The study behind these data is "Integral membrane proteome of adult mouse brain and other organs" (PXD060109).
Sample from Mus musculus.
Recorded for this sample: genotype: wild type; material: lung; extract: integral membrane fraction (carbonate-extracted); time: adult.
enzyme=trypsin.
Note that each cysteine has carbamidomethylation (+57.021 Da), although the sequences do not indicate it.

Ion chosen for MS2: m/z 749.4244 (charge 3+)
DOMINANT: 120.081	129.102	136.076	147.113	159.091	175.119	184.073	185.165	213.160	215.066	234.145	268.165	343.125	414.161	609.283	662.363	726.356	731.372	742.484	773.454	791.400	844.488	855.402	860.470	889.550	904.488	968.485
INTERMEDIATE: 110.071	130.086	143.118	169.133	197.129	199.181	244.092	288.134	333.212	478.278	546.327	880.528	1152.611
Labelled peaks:
mz,ion
175.119,y1
478.278,y4
726.356,y6
855.402,y7
968.485,y8
1152.611,y10
213.160,b2
662.363,y6-CH4SO
791.400,y7-CH4SO
904.488,y8-CH4SO
880.528,b8-H2O
185.165,a2
268.165,int. PVA
120.081,immonium F
159.091,immonium W
Ranking: {"LVATWLTLPVALLETM(+15.99)FGVR": "90%"}
PTMs: oxidation on M16; Chemical formula: C106H172N24O27S; Calculated monoisotopic mass: 2245.2544 Da; Error: -1.4 ppm; Taxon: Mus musculus; Neutral mass: 2245.251 Da